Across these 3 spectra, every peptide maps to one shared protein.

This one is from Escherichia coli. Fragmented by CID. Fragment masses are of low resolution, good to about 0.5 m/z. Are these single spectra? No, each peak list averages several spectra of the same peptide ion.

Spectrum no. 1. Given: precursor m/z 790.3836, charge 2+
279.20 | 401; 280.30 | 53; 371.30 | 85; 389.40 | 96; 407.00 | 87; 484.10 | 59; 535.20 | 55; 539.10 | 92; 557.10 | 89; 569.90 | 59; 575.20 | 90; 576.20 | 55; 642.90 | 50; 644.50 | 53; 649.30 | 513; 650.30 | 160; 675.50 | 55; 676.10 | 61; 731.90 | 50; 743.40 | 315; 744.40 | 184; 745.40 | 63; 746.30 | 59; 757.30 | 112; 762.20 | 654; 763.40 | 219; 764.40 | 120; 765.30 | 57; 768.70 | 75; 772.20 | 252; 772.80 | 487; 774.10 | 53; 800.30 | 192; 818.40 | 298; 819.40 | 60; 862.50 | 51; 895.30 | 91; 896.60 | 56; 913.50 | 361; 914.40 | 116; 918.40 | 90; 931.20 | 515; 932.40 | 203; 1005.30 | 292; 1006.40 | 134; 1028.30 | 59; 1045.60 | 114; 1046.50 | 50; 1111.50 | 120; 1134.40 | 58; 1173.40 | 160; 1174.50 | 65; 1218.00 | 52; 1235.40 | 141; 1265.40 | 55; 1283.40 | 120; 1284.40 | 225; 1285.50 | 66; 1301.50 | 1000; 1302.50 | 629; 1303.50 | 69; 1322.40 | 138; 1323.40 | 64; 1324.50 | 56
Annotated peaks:
279.20 y2
407.00 y3
535.20 y4
557.10 b6-18
575.20 b6
649.30 y5
650.30 y5 iso1
762.20 y6
800.30 b9-18
818.40 b9
819.40 b9 iso1
918.40 y8
931.20 b10
1005.30 y9
1006.40 y9 iso1
1028.30 b11-17
1045.60 b11
1046.50 b11 iso1
1134.40 y10
1173.40 b12
1174.50 b12 iso1
1235.40 y11
1283.40 b13-18
1284.40 b13-17
1285.50 b13-17 iso1
1301.50 b13
1302.50 b13 iso1
1322.40 y12
1323.40 y12 iso1
Peptide: GTVSTESGVLNQQPY
Assignment confidence: very strong, 99%

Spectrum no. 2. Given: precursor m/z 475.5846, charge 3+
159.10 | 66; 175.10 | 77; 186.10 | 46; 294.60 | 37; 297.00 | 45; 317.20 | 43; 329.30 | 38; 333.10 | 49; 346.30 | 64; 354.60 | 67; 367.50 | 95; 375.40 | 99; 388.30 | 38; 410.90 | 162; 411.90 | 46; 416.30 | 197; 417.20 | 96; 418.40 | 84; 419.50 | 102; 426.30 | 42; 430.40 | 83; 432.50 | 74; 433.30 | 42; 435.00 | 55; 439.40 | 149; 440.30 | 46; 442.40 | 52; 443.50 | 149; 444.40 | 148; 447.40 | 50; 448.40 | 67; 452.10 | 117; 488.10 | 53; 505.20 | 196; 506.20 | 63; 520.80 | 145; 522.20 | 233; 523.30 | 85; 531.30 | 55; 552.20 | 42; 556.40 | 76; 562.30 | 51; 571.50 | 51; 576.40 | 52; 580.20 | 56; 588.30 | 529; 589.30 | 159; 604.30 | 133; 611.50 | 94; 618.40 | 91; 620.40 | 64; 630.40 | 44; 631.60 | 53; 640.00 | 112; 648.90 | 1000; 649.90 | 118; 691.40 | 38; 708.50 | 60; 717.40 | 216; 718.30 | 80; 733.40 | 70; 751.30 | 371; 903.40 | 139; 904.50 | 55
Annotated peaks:
159.10 immonium W
175.10 y1
186.10 b2
294.60 y5^2
354.60 b6^2
416.30 y3
419.50 b7^2
452.10 y7^2
505.20 b9^2 or b5-17
520.80 y8^2
522.20 b5
523.30 b5 iso1
531.30 y4
556.40 y9^2
588.30 y5
589.30 y5 iso1
611.50 y10-18^2
620.40 y10^2
640.00 y11-18^2
648.90 y11^2
717.40 y6
718.30 y6 iso1
903.40 y7
904.50 y7 iso1
Peptide: KGQAHWEGDIKR
Assignment confidence: very strong, 99%

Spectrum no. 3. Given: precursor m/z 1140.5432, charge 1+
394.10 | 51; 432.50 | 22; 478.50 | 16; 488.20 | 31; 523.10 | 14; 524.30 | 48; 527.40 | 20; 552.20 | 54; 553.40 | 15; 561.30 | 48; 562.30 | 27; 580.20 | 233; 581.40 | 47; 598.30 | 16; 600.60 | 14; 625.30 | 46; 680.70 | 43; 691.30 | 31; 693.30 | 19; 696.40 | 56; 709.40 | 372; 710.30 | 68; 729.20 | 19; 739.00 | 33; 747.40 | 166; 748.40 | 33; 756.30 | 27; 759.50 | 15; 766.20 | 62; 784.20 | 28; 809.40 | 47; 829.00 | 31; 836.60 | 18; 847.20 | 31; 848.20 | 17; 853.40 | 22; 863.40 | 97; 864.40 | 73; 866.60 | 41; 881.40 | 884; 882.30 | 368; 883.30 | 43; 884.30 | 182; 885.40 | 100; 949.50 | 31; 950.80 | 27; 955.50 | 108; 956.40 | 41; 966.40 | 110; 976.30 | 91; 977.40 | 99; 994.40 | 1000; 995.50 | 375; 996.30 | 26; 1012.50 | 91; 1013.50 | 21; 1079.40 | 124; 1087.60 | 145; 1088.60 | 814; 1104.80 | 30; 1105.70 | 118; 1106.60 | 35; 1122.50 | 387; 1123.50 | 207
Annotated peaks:
580.20 b5
709.40 b6
710.30 b6 iso1
747.40 y6
748.40 y6 iso1
863.40 b8-18
881.40 b8
882.30 b8 iso1
884.30 y7
885.40 y7 iso1
955.50 y8
956.40 y8 iso1
966.40 a9
976.30 b9-18
994.40 b9
995.50 b9 iso1
1122.50 precursor-18
Peptide: GQAHWEGDIK
Assignment confidence: very strong, 99%

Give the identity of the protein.
Peroxiredoxin OsmC (osmC, P0C0L2).

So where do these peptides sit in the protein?
KGQAHWEGDIKR (6-17), GQAHWEGDIK (7-16), GTVSTESGVLNQQPY (20-34).

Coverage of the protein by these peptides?
Coverage 19% (27/143 residues).